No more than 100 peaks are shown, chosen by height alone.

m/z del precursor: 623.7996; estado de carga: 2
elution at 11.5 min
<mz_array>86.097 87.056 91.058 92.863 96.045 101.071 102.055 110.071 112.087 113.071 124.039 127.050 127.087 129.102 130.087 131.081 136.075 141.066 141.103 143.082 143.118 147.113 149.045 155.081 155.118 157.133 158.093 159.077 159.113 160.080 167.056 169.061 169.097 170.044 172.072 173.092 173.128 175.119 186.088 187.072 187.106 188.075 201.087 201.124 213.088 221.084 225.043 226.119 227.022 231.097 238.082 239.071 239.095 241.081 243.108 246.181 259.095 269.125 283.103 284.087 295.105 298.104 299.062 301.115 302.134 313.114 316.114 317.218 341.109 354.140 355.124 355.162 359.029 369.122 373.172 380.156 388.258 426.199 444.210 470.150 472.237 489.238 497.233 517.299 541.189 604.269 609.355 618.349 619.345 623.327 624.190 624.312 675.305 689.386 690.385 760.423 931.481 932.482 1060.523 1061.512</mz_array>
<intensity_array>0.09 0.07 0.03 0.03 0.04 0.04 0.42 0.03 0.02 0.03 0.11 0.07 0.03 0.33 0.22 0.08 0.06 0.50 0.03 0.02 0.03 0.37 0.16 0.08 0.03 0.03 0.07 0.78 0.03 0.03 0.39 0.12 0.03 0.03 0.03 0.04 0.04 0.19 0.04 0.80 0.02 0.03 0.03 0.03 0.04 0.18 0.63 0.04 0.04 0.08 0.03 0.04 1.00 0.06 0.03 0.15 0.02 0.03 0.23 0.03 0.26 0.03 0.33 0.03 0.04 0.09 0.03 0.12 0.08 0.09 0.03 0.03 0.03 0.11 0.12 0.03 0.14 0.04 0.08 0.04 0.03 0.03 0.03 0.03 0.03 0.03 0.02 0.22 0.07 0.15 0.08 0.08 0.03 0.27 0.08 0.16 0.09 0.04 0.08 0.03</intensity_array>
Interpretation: GEEGNAATEAAVK
Match probability: 0.99
Not ruled out: nothing close
Modified residues: none
Calculated mass: 1245.5837 Da
Bonds covered: 10 of 12
Neutral mass: 1245.585 Da
Order not shown by the fragments: G1-E2, G4-N5
Ion assignments:
147.11  y1+
246.18  y2+
317.22  y3+
388.26  y4+
517.30  y5+
618.35  y6+
689.39  y7+
760.42  y8+
931.48  y10+
1060.52  y11+
187.07  b2+
316.11  b3+
129.10  y1-H2O+
130.09  y1-NH3+
169.06  b2-H2O+
298.10  b3-H2O+
355.12  b4-H2O+
470.15  b5-NH3+
541.19  b6-NH3+
159.08  a2+
243.11  int. GNA
283.10  int. EGN-H2O
301.12  int. EGN
302.13  int. ATE
373.17  int. AATE
87.06  immonium N
102.06  immonium E
160.08  a2+ 13C
188.08  b2+ 13C
690.39  y7+ 13C
932.48  y10+ 13C

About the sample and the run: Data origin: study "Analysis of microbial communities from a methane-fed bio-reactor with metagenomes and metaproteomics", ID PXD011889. The digesting enzyme was trypsin. These are HCD spectra acquired on Q Exactive Plus.